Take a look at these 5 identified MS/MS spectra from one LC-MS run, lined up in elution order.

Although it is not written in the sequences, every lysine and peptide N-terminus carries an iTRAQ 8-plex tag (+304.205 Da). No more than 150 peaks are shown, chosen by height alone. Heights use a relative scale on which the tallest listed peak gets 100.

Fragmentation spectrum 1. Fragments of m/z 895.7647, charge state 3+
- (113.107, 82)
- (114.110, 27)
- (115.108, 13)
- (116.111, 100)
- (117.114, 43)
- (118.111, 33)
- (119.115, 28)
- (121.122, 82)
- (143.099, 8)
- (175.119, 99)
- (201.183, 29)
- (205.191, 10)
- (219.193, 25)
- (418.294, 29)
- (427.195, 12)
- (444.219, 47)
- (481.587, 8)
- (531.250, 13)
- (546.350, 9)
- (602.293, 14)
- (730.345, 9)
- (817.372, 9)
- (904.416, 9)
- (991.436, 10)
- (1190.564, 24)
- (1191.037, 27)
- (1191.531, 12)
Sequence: LQSRPGSGSSSGSSNSSSQASPGDR picked at isotope +1, probability 85% or anything else, probability 15%
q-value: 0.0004
Fragment annotation:
y_1 +R: 175.12
y_4 +PGD: 444.22
y_5 +S: 531.25
y_6 +A: 602.29
y_7 +Q: 730.35
y_8 +S: 817.37
y_9 +S: 904.42
y_10 +S: 991.44
b_1 +L: 418.29
b_2 +Q: 546.35
y_4-NH3: 427.20
reporter: 113.11
reporter: 114.11
reporter: 115.11
reporter: 116.11
reporter: 117.11
reporter: 118.11
reporter: 119.12
reporter: 121.12

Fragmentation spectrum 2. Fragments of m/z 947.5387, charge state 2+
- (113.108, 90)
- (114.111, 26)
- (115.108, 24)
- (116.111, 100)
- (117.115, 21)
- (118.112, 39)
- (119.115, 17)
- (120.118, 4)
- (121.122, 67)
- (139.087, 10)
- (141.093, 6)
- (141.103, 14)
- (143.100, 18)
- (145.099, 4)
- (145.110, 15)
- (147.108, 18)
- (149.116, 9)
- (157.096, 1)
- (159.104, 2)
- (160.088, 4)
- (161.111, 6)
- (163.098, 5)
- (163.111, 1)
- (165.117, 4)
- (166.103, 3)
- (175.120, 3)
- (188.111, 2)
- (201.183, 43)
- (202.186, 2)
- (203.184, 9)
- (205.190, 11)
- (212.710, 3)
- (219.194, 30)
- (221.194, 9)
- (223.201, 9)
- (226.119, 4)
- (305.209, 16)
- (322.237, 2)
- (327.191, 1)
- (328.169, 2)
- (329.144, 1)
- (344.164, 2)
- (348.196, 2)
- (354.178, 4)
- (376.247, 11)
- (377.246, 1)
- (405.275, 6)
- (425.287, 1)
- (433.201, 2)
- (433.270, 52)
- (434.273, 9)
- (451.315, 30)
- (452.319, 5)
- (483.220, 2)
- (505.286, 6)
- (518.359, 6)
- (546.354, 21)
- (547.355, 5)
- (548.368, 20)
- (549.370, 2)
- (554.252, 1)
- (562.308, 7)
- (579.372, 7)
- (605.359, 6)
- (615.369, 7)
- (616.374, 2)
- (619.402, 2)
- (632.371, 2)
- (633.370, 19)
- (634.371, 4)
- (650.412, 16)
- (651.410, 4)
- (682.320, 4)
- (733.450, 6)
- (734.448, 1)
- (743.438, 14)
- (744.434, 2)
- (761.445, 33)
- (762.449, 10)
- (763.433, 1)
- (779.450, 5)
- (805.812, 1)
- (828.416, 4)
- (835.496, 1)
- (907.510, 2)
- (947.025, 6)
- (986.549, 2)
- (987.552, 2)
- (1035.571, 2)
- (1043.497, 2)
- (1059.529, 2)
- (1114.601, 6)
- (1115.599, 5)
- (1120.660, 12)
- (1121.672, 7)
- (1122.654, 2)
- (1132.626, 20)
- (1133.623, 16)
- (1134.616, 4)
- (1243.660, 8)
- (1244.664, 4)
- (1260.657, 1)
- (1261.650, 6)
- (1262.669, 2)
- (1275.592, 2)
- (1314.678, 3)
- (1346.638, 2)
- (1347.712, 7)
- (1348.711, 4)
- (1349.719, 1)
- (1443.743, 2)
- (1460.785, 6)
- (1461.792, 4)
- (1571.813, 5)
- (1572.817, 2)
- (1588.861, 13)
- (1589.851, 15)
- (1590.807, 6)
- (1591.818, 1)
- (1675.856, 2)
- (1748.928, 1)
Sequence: QLSQPQQEAQK picked at isotope +1, probability 99%
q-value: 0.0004
Fragment annotation:
y_1 +K: 451.32
y_2 +Q: 579.37
y_3 +A: 650.41
y_4 +E: 779.45
y_5 +Q: 907.51
y_6 +Q: 1035.57
y_7 +P: 1132.63
y_8 +Q: 1260.66
y_9 +S: 1347.71
y_10 +L: 1460.79
b_1 +Q: 433.27
b_2 +L: 546.35
b_4 +SQ: 761.45
b_6 +PQ: 986.55
b_7 +Q: 1114.60
b_8 +E: 1243.66
b_9 +A: 1314.68
y_10-NH3: 1443.74
b_3-H2O: 615.37
b_4-H2O: 743.44
a_1: 405.28
a_2: 518.36
a_4: 733.45
precursor 2+: 947.03
internal QEA: 329.14
internal QPQ: 354.18
internal PQQE: 483.22
internal PQQEA: 554.25
whole tag: 305.21
reporter: 113.11
reporter: 114.11
reporter: 115.11
reporter: 116.11
reporter: 117.12
reporter: 118.11
reporter: 119.12
reporter: 120.12
reporter: 121.12
b_1 isotope: 434.27
y_1 isotope: 452.32
b_2 isotope: 547.36
b_3-H2O isotope: 616.37
y_3 isotope: 651.41
a_4 isotope: 734.45
b_4-H2O isotope: 744.43
b_4 isotope: 762.45
b_6 isotope: 987.55
b_7 isotope: 1115.60
y_7 isotope: 1133.62
y_7 2nd isotope: 1134.62
b_8 isotope: 1244.66
y_8 isotope: 1261.65
y_9 isotope: 1348.71
y_9 2nd isotope: 1349.72
y_10 isotope: 1461.79

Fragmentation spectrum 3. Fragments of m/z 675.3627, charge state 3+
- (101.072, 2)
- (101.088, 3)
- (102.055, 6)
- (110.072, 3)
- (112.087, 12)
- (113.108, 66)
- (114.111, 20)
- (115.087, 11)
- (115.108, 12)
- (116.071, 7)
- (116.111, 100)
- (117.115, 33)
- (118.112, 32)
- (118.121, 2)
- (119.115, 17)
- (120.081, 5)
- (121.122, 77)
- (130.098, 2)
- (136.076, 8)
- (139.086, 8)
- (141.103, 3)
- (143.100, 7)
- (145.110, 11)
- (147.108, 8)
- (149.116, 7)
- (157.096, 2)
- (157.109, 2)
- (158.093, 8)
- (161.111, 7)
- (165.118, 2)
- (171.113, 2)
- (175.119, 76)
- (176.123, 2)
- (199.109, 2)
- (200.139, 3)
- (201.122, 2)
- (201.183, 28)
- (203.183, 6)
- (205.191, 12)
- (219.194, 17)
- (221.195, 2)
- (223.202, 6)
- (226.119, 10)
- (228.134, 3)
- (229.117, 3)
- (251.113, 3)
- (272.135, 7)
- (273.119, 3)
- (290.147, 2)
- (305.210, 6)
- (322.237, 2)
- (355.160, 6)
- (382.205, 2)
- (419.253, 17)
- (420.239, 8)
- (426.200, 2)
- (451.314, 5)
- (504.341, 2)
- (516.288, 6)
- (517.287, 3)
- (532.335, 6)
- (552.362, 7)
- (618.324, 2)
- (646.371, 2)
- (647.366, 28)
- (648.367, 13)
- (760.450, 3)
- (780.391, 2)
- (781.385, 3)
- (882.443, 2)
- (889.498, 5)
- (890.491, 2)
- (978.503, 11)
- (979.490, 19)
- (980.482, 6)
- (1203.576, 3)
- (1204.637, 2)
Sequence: NLDIERPTYTNLN[+0.9840]R, probability 98%
Error: +1.1 ppm
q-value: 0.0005
Fragment annotation:
y_1 +R: 175.12
y_2 +N[+0.9840]: 290.15
y_5 +TNL: 618.32
y_6 +Y: 781.39
y_7 +T: 882.44
y_8 +P: 979.49
b_1 +N: 419.25
b_2 +L: 532.34
b_3 +D: 647.37
b_4 +I: 760.45
b_5 +E: 889.50
y_1-H2O: 157.11
y_1-NH3: 158.09
y_2-H2O: 272.14
y_2-NH3: 273.12
a_2: 504.34
internal PT-CO: 171.11
internal PT: 199.11
internal NL-CO: 200.14
internal LD-CO: 201.12
internal NL: 228.13
internal LD: 229.12
immonium E: 102.06
immonium R-NH3: 112.09
immonium Y: 136.08
reporter: 113.11
reporter: 114.11
reporter: 115.11
reporter: 116.11
reporter: 117.12
reporter: 118.11
reporter: 118.12
reporter: 119.12
reporter: 121.12
y_1 isotope: 176.12
b_3 isotope: 648.37

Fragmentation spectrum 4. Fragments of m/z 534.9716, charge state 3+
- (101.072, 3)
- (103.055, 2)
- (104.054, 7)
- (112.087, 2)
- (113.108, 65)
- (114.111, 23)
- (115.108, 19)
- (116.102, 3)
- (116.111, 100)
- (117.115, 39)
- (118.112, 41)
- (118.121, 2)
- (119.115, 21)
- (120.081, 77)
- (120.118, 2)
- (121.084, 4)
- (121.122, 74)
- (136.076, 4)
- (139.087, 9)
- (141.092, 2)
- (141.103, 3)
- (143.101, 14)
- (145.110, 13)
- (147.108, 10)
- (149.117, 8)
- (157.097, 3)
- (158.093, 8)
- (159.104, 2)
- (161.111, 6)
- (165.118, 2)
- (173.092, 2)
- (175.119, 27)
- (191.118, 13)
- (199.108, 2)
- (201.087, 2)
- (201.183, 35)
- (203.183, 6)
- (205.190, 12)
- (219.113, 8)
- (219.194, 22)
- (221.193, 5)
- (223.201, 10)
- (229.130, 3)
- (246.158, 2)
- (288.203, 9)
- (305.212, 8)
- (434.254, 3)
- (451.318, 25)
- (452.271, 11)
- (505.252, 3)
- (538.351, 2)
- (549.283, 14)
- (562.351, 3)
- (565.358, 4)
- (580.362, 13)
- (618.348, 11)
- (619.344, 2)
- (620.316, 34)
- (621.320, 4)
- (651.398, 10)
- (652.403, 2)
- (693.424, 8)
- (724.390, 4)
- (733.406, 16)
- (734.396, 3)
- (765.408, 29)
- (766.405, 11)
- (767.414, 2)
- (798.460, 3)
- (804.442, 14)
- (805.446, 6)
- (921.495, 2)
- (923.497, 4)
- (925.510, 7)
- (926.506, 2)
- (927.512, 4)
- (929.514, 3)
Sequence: EDAIAFAEK picked at isotope +1, probability 99%
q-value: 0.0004
Fragment annotation:
y_1 +K: 451.32
y_2 +E: 580.36
y_3 +A: 651.40
y_4 +F: 798.46
b_1 +E: 434.25
b_2 +D: 549.28
b_3 +A: 620.32
b_4 +I: 733.41
b_5 +A: 804.44
y_2-H2O: 562.35
whole tag: 305.21
reporter: 113.11
reporter: 114.11
reporter: 115.11
reporter: 116.10
reporter: 116.11
reporter: 117.12
reporter: 118.11
reporter: 118.12
reporter: 119.12
reporter: 120.12
reporter: 121.12
b_3 isotope: 621.32
y_3 isotope: 652.40
b_5 isotope: 805.45

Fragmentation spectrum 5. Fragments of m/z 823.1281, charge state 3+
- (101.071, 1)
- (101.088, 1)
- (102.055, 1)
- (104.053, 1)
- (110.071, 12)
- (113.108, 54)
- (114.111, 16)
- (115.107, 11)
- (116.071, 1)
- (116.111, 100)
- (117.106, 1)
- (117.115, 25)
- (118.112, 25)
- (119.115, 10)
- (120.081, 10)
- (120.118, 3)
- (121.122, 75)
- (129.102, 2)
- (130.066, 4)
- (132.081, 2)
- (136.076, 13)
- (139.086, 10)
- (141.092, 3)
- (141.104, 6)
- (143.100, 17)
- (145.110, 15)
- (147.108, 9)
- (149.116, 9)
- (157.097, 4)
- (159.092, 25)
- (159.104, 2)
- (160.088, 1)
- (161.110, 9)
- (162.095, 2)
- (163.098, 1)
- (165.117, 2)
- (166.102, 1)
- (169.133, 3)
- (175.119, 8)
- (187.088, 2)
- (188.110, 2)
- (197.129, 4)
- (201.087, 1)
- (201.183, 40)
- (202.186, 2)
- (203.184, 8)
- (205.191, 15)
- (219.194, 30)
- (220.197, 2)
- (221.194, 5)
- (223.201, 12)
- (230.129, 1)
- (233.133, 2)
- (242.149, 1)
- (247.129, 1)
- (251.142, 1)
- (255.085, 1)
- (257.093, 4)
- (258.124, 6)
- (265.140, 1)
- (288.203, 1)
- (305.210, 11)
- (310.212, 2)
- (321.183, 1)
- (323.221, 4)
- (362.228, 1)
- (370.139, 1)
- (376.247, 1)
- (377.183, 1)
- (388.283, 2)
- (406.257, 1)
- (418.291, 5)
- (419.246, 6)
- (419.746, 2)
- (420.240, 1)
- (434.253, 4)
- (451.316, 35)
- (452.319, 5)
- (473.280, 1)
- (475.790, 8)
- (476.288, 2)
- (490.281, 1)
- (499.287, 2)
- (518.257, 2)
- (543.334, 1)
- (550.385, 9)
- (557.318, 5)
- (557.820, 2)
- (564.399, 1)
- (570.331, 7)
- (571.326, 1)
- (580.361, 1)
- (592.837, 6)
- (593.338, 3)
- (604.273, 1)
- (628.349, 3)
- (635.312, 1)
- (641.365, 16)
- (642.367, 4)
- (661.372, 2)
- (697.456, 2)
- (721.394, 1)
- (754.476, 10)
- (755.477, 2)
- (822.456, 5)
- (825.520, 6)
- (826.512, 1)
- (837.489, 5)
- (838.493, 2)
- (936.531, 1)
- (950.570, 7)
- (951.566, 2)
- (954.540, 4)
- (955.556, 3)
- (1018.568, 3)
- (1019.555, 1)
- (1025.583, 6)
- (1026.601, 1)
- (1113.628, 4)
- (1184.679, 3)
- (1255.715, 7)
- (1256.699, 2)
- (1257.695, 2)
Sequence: GHAAPVLYAAWAEAGFVK picked at isotope +1, probability 99%
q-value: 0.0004
Fragment annotation:
y_1 +K: 451.32
y_2 +V: 550.39
y_3 +F: 697.46
y_4 +G: 754.48
y_5 +A: 825.52
y_6 +E: 954.54
y_7 +A: 1025.58
b_1 +G: 362.23
b_2 +H: 499.29
b_3 +A: 570.33
b_4 +A: 641.37
b_4 2+: 321.18
b_6 +PV: 837.49
b_6 2+: 419.25
b_7 +L: 950.57
b_7 2+: 475.79
b_8 +Y: 1113.63
b_8 2+: 557.32
b_9 +A: 1184.68
b_9 2+: 592.84
b_10 +A: 1255.72
b_10 2+: 628.35
b_11 2+ +W: 721.39
y_6-H2O: 936.53
internal PV-CO: 169.13
internal PV: 197.13
internal AE: 201.09
internal AW-CO: 230.13
internal AW: 258.12
internal PVL: 310.21
immonium E: 102.06
immonium H: 110.07
immonium Y: 136.08
immonium W: 159.09
whole tag: 305.21
reporter: 113.11
reporter: 114.11
reporter: 115.11
reporter: 116.11
reporter: 117.11
reporter: 117.12
reporter: 118.11
reporter: 119.12
reporter: 120.12
reporter: 121.12
b_6 2+ isotope: 419.75
y_1 isotope: 452.32
b_7 2+ isotope: 476.29
b_8 2+ isotope: 557.82
b_9 2+ isotope: 593.34
b_4 isotope: 642.37
y_4 isotope: 755.48
b_6 isotope: 838.49
b_7 isotope: 951.57

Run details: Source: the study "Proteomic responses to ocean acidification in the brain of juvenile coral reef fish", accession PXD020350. Source organism: Acanthochromis polyacanthus. The sample: material: whole brain; time: juvenile, 5 weeks old; extract: protein, tryptic peptides, SCX fractionated; mixed channels: control and elevated CO2 (short-term, long-term, inter-generational) for sensitive and tolerant parental phenotypes. The proteins underwent trypsin digestion. Which instrument? Q Exactive HF.